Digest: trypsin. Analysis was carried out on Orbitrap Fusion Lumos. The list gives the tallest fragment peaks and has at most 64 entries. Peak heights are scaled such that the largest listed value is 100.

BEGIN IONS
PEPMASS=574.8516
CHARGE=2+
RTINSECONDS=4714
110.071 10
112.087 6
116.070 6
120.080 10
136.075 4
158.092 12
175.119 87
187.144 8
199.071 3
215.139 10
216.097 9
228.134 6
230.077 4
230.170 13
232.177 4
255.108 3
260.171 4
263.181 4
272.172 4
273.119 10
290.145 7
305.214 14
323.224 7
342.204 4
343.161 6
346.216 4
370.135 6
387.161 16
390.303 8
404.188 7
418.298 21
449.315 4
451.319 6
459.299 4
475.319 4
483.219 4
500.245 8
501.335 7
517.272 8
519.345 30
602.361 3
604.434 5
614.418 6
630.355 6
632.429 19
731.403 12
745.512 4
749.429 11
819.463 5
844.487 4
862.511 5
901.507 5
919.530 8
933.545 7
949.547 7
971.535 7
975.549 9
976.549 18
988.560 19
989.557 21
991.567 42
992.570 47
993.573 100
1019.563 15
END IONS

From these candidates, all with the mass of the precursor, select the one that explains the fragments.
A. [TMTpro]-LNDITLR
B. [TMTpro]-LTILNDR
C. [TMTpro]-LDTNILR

The peptide is [TMTpro]-LTILNDR (B). The b and y ion matches total 3 for A, 10 for B and 3 for C.

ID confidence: very high
Identified fragments: 112.087 R-NH3 immonium, 158.092 y_1-NH3, 175.119 y_1, 273.119 y_2-NH3, 290.145 y_2, 305.214 tag ion, 343.161 int(LND), 387.161 y_3-NH3, 390.303 a_1, 404.188 y_3, 418.298 b_1, 500.245 y_4-NH3, 501.335 b_2-H2O, 517.272 y_4, 519.345 b_2, 604.434 a_3, 614.418 b_3-H2O, 630.355 y_5, 632.429 b_3, 731.403 y_6, 745.512 b_4